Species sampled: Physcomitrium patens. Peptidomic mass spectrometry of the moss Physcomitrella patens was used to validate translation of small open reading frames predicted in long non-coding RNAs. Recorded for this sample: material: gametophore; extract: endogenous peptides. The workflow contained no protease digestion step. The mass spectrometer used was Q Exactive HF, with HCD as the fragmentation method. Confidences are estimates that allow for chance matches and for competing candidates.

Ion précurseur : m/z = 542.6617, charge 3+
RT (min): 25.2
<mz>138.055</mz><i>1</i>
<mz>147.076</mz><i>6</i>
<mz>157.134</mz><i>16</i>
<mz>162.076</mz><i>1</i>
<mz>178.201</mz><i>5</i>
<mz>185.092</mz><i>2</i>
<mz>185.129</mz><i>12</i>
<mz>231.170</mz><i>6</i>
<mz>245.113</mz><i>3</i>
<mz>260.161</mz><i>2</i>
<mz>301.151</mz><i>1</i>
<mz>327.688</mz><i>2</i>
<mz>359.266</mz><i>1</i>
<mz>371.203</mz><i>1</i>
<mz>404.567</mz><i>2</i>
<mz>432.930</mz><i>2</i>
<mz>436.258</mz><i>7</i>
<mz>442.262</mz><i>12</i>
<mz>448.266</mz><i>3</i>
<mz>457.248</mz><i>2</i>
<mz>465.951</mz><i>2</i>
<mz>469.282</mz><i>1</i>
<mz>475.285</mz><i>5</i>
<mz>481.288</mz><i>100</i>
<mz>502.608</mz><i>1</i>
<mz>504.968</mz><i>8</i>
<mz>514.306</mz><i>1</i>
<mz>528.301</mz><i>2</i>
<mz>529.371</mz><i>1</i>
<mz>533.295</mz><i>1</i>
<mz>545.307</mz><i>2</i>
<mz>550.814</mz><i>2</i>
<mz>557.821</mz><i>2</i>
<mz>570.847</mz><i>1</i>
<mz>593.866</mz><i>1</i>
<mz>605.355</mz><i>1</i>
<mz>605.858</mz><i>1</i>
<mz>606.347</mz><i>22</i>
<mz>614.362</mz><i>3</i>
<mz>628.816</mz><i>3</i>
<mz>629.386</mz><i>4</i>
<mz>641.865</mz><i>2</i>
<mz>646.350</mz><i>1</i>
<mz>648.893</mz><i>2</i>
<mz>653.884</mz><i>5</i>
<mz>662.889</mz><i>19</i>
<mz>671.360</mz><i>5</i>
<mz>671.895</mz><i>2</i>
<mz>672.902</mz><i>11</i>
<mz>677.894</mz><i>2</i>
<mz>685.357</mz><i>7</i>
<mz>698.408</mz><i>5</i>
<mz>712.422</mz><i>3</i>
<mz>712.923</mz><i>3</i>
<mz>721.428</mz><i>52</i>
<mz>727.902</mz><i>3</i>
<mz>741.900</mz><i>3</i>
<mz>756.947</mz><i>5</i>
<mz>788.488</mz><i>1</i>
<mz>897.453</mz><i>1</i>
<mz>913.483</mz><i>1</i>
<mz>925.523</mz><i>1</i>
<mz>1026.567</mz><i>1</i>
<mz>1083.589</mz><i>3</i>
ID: LAPSANRKSTAGLKLV
Confidence: high
PTMs: none
Calculated monoisotopic mass: 1624.9624 Da
Precursor error: +0.5 ppm
Bond coverage: 11 of 15
Precursor neutral mass: 1624.963 Da
Order taken from the database: N6-K8, G12-L13, L15-V16
Identified fragments:
<mz>138.055</mz><i>1</i> <?>
<mz>147.076</mz><i>6</i> <?>
<mz>157.134</mz><i>16</i> <a2>
<mz>162.076</mz><i>1</i> <?>
<mz>178.201</mz><i>5</i> <?>
<mz>185.092</mz><i>2</i> <?>
<mz>185.129</mz><i>12</i> <b2>
<mz>231.170</mz><i>6</i> <y2>
<mz>245.113</mz><i>3</i> <?>
<mz>260.161</mz><i>2</i> <?>
<mz>301.151</mz><i>1</i> <?>
<mz>327.688</mz><i>2</i> <?>
<mz>359.266</mz><i>1</i> <y3>
<mz>371.203</mz><i>1</i> <?>
<mz>404.567</mz><i>2</i> <?>
<mz>432.930</mz><i>2</i> <?>
<mz>436.258</mz><i>7</i> <?>
<mz>442.262</mz><i>12</i> <?>
<mz>448.266</mz><i>3</i> <?>
<mz>457.248</mz><i>2</i> <?>
<mz>465.951</mz><i>2</i> <?>
<mz>469.282</mz><i>1</i> <?>
<mz>475.285</mz><i>5</i> <?>
<mz>481.288</mz><i>100</i> <y14+++>
<mz>502.608</mz><i>1</i> <?>
<mz>504.968</mz><i>8</i> <y15+++>
<mz>514.306</mz><i>1</i> <?>
<mz>528.301</mz><i>2</i> <?>
<mz>529.371</mz><i>1</i> <y5>
<mz>533.295</mz><i>1</i> <?>
<mz>545.307</mz><i>2</i> <?>
<mz>550.814</mz><i>2</i> <?>
<mz>557.821</mz><i>2</i> <?>
<mz>570.847</mz><i>1</i> <?>
<mz>593.866</mz><i>1</i> <y11++>
<mz>605.355</mz><i>1</i> <?>
<mz>605.858</mz><i>1</i> <?>
<mz>606.347</mz><i>22</i> <?>
<mz>614.362</mz><i>3</i> <?>
<mz>628.816</mz><i>3</i> <?>
<mz>629.386</mz><i>4</i> <y12++>
<mz>641.865</mz><i>2</i> <?>
<mz>646.350</mz><i>1</i> <?>
<mz>648.893</mz><i>2</i> <?>
<mz>653.884</mz><i>5</i> <?>
<mz>662.889</mz><i>19</i> <?>
<mz>671.360</mz><i>5</i> <?>
<mz>671.895</mz><i>2</i> <?>
<mz>672.902</mz><i>11</i> <y13++>
<mz>677.894</mz><i>2</i> <?>
<mz>685.357</mz><i>7</i> <?>
<mz>698.408</mz><i>5</i> <b14++>
<mz>712.422</mz><i>3</i> <y14-H2O++>
<mz>712.923</mz><i>3</i> <y14-H2O++ 13C>
<mz>721.428</mz><i>52</i> <y14++>
<mz>727.902</mz><i>3</i> <?>
<mz>741.900</mz><i>3</i> <?>
<mz>756.947</mz><i>5</i> <y15++>
<mz>788.488</mz><i>1</i> <y8>
<mz>897.453</mz><i>1</i> <?>
<mz>913.483</mz><i>1</i> <?>
<mz>925.523</mz><i>1</i> <b9>
<mz>1026.567</mz><i>1</i> <b10>
<mz>1083.589</mz><i>3</i> <?>